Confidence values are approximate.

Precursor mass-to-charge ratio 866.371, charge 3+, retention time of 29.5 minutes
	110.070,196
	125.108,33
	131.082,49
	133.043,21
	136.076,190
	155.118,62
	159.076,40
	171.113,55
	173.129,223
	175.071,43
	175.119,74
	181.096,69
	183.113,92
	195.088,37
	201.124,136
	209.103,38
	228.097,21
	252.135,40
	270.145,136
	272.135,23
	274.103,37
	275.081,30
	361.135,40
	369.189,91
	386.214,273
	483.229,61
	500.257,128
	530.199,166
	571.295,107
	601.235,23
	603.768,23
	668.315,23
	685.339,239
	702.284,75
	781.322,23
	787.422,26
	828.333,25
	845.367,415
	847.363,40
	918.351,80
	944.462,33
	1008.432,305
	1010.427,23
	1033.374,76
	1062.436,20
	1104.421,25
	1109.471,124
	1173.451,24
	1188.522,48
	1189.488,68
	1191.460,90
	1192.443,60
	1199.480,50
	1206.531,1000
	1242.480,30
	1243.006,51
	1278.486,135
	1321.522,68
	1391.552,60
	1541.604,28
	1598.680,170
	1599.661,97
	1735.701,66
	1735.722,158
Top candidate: LSSADSETAHGGYDPTYC[+57.0215]NANPNR (99%)
Modified residues: carbamidomethylation on C18; Molecular formula: C106H157N33O42S; Calculated monoisotopic mass: 2596.0885 Da; Protein: Glycine reductase complex selenoprotein GrdB2 (TPE_2133, S5ZPS2); Measured neutral mass: 2596.091 Da; Order not fixed by the main ion series: L1-S2, S3-D5, S6-A9, H10-D14, P22-N23
Peak annotations:
	110.070,196 H immonium
	125.108,33 none
	131.082,49 SA-CO internal
	133.043,21 C(cam) immonium
	136.076,190 Y immonium
	155.118,62 none
	159.076,40 SA internal
	171.113,55 none
	173.129,223 a2
	175.071,43 SS internal
	175.119,74 y1
	181.096,69 none
	183.113,92 b2-H2O
	195.088,37 HG internal
	201.124,136 b2
	209.103,38 AH internal
	228.097,21 none
	252.135,40 none
	270.145,136 b3-H2O
	272.135,23 y2-NH3
	274.103,37 SAD internal
	275.081,30 C[+57.0215]N internal
	361.135,40 SSAD internal
	369.189,91 y3-NH3
	386.214,273 y3
	483.229,61 y4-NH3
	500.257,128 y4
	530.199,166 none
	571.295,107 y5
	601.235,23 none
	603.768,23 y10++
	668.315,23 y6-NH3
	685.339,239 y6
	702.284,75 none
	781.322,23 none
	787.422,26 none
	828.333,25 y7-NH3
	845.367,415 y7
	847.363,40 none
	918.351,80 none
	944.462,33 none
	1008.432,305 y8
	1010.427,23 none
	1033.374,76 none
	1062.436,20 y19++
	1104.421,25 none
	1109.471,124 y9
	1173.451,24 none
	1188.522,48 y10-H2O
	1189.488,68 none
	1191.460,90 none
	1192.443,60 none
	1199.480,50 none
	1206.531,1000 y10
	1242.480,30 none
	1243.006,51 none
	1278.486,135 none
	1321.522,68 none
	1391.552,60 none
	1541.604,28 none
	1598.680,170 none
	1599.661,97 none
	1735.701,66 none
	1735.722,158 y15

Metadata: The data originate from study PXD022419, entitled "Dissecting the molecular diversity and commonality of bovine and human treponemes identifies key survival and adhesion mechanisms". Digestion of the proteins employed trypsin. Instrument for these spectra: Q Exactive.